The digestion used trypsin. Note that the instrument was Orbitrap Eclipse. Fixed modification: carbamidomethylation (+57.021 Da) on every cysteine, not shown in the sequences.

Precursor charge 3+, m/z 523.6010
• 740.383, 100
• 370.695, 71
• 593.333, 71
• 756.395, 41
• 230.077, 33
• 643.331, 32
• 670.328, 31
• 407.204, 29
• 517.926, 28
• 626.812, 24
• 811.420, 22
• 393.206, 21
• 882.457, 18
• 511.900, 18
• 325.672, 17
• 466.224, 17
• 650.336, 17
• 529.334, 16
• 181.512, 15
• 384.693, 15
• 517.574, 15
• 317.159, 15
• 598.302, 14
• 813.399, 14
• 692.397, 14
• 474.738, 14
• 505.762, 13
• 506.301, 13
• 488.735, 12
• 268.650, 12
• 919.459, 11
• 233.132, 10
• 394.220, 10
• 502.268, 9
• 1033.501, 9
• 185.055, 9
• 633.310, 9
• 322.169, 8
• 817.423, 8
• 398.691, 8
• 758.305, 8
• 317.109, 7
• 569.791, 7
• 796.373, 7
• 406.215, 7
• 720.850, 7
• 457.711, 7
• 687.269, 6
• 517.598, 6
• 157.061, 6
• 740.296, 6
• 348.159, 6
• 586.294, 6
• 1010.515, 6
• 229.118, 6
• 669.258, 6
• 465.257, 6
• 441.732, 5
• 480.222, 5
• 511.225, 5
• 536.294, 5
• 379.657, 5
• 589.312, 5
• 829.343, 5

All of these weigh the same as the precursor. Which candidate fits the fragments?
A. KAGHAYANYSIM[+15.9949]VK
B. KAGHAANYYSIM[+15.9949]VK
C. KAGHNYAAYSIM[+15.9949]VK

Option: B; peptide: KAGHAANYYSIM[+15.9949]VK. b and y ions that find a matching peak: 10 for A, 16 for B and 8 for C.

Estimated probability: 99%
Explained peaks: 506.301 (y4), 593.333 (y5), 756.395 (y6), 919.459 (y7), 1033.501 (y8), 720.850 (y13^2), 394.220 (b4), 465.257 (b5), 233.132 (b5^2), 536.294 (b6), 268.650 (b6^2), 650.336 (b7), 325.672 (b7^2), 813.399 (b8), 407.204 (b8^2), 488.735 (b9^2), 529.334 (y5-64), 692.397 (y6-64), 633.310 (b7-17), 317.159 (b7-17^2), 796.373 (b8-17), 398.691 (b8-17^2), 480.222 (b9-17^2), 502.268 (precursor-64^3), 517.598 (precursor-18^3), 517.926 (precursor-17^3), 348.159 (int(SIM[+15.9949])), 511.225 (int(YSIM[+15.9949]))